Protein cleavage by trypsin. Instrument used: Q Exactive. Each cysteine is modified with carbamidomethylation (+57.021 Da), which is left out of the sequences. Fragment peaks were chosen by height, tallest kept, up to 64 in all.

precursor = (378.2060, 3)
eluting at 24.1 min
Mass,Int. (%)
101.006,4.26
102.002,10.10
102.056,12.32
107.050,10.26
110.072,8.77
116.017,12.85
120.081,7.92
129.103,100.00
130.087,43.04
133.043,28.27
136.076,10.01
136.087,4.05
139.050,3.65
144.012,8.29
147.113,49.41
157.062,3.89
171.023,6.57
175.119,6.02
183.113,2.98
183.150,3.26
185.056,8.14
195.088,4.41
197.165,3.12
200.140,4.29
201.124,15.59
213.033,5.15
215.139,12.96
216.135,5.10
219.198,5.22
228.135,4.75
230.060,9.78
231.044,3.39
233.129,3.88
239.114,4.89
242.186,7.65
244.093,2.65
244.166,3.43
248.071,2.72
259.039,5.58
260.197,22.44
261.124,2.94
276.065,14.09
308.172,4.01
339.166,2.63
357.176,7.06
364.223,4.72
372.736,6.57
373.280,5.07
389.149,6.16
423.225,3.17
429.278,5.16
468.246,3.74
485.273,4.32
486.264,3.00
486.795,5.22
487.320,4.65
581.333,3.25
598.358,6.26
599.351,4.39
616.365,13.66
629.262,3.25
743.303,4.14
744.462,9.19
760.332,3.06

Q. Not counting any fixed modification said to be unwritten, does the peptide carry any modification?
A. No, none to report.

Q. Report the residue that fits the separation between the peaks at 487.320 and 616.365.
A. Taking the difference yields 129.045, in agreement with glutamate (E), residue mass 129.043.

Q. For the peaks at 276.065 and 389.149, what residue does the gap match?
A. They sit 113.084 apart, and that matches leucine or isoleucine (L/I) (residue mass 113.084).

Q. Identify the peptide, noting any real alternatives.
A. CDLKENLLK (0.99)

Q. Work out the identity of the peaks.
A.
imm. E 102.056
y1-H2O 129.103
y1-NH3 130.087
a1 133.043
y1 147.113
int NL-CO 200.140
int NL 228.135
y2-H2O 242.186
int EN 244.093
y4^2+ 244.166
a2 248.071
y2 260.197
b2 276.065
int ENL-H2O 339.166
int ENL 357.176
y6-NH3^2+ 364.223
y6^2+ 372.736
y3 373.280
b3 389.149
y7^2+ 429.278
int LKEN 485.273
y8^2+ 486.795
y4 487.320
y5-H2O 598.358
y5-NH3 599.351
y5 616.365
b5-NH3 629.262
b6-NH3 743.303
y6 744.462
b6 760.332

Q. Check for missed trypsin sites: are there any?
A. 1 left uncut: after K4.

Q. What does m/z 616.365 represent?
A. That peak, m/z 616.365, is y5: the last 5 residues (ENLLK), charge 1+.